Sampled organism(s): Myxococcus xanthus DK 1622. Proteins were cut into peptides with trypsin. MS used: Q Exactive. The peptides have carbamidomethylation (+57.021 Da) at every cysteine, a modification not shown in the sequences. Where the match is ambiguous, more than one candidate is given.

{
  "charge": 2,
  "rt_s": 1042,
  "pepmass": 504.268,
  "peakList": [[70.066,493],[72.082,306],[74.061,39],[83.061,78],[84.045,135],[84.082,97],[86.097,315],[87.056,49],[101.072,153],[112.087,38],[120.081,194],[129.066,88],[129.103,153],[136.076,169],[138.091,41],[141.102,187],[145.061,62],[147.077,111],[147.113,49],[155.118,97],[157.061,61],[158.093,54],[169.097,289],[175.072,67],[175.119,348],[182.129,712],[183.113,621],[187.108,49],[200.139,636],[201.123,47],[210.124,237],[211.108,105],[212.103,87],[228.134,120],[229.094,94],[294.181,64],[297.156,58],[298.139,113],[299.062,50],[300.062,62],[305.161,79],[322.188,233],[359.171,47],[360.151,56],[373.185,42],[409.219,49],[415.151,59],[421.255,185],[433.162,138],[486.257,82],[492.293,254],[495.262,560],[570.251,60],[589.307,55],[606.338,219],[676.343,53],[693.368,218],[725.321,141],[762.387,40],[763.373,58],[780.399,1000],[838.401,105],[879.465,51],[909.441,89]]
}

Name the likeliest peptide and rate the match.
* QVSSNAVFR (99%)

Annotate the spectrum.
72.082 [Imm-V] | 84.045 [Imm-Q-NH3] | 87.056 [Imm-N] | 101.072 [a_1+] | 112.087 [Imm-R-NH3] | 120.081 [Imm-F] | 147.077 [SS-CO internal] | 157.061 [SS-H2O internal] | 158.093 [y_1-NH3+] | 169.097 [VS-H2O internal] | 175.072 [SS internal] | 175.119 [y_1+] | 187.108 [VS internal] | 200.139 [a_2+] | 210.124 [b_2-H2O+] | 211.108 [b_2-NH3+] | 228.134 [b_2+] | 297.156 [b_3-H2O+] | 298.139 [b_3-NH3+] | 305.161 [y_2-NH3+] | 322.188 [y_2+] | 360.151 [SSNA internal] | 421.255 [y_3+] | 492.293 [y_4+] | 495.262 [precursor-H2O++] | 570.251 [b_6-NH3+] | 589.307 [y_5-NH3+] | 606.338 [y_5+] | 676.343 [y_6-NH3+] | 693.368 [y_6+] | 762.387 [y_7-H2O+] | 763.373 [y_7-NH3+] | 780.399 [y_7+] | 879.465 [y_8+]

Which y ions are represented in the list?
y1, y2, y3, y4, y5, y6, y7 and y8.

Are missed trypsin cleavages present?
Missed sites: 0.

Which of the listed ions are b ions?
b2.